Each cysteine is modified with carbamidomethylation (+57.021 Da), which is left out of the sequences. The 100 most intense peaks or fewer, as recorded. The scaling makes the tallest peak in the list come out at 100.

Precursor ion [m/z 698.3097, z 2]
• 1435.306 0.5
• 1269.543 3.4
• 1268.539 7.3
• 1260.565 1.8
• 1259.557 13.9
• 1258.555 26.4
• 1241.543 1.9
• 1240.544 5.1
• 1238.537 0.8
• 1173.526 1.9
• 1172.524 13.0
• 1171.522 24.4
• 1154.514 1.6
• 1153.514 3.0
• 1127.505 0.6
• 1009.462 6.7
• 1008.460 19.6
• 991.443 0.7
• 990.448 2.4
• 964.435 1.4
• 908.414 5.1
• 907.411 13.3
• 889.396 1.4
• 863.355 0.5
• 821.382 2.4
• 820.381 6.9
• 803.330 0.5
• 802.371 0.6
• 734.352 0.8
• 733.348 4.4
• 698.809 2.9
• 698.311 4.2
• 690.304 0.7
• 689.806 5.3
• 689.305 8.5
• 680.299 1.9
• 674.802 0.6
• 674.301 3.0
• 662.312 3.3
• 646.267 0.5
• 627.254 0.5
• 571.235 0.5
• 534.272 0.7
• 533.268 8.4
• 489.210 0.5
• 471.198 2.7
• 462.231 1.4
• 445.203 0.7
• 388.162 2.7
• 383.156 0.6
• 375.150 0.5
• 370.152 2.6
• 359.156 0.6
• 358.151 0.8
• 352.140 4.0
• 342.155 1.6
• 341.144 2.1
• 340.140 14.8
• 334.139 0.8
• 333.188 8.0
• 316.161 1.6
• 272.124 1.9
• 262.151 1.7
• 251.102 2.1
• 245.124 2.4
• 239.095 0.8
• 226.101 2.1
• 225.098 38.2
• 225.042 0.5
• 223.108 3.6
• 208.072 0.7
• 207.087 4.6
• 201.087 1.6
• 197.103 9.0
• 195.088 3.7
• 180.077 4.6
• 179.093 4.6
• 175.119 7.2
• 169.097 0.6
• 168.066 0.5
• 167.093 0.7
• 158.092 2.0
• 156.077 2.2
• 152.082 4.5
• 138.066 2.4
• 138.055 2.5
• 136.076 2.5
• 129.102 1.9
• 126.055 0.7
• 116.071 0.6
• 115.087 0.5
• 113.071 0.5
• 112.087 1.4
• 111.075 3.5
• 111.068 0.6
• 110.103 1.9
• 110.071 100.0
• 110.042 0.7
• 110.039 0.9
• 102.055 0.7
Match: HSYTSSAEAEASR
Confidence in the match: 0.99
Also possible: none
PTMs: none
Elemental formula: C56H86N18O24
Bond coverage: 12 of 12
Organism: Homo sapiens
Precursor neutral mass: 1394.605 Da
Residues whose order the peaks leave open: none
Peaks accounted for: y1+ (175.119), y2+ (262.151), y3+ (333.188), y4+ (462.231), y5+ (533.268), y6+ (662.312), y7+ (733.348), y8+ (820.381), y9+ (907.411), y10+ (1008.460), y11+ (1171.522), y12+ (1258.555), b2+ (225.098), b3+ (388.162), b4+ (489.210), b8+ (863.355), y1-NH3+ (158.092), y2-NH3+ (245.124), y3-NH3+ (316.161), y4-NH3+ (445.203), y8-H2O+ (802.371), y9-H2O+ (889.396), y10-H2O+ (990.448), y11-H2O+ (1153.514), y12-H2O+ (1240.544), b2-H2O+ (207.087), b3-H2O+ (370.152), b4-H2O+ (471.198), a2+ (197.103), p-H2O++ (689.305), p++ (698.311), AE internal (201.087), SY-CO internal (223.108), SY internal (251.102), AEA internal (272.124), SAEA internal (359.156), SSAE internal (375.150), Imm-E (102.055), Imm-H (110.071), Imm-R-NH3 (112.087), Imm-Y (136.076), Imm-H isotope (111.075), b2+ isotope (226.101), y5+ isotope (534.272), p-H2O++ isotope (689.806), p-H2O++ 2nd isotope (690.304), p++ isotope (698.809), y7+ isotope (734.352), y8+ isotope (821.382), y9+ isotope (908.414), y10-H2O+ isotope (991.443), y10+ isotope (1009.462), y11-H2O+ isotope (1154.514), y11+ isotope (1172.524), y11+ 2nd isotope (1173.526), y12-H2O+ isotope (1241.543), y12+ isotope (1259.557), y12+ 2nd isotope (1260.565)

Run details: Organism of origin: Homo sapiens. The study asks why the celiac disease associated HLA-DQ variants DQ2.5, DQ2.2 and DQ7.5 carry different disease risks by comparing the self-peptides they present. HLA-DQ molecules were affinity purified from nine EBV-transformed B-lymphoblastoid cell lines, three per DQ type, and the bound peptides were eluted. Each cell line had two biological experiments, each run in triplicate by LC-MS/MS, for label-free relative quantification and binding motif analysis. Recorded for this sample: strain: EBV-transformed B-lymphoblastoid cell line; material: cells; medium: RPMI with 10% fetal calf serum; extract: HLA-DQ bound peptides, anti-DQ affinity purification and acid elution; method: nano-LC C18, Q Exactive data-dependent acquisition, positive mode. Tandem mass spectra were obtained by HCD.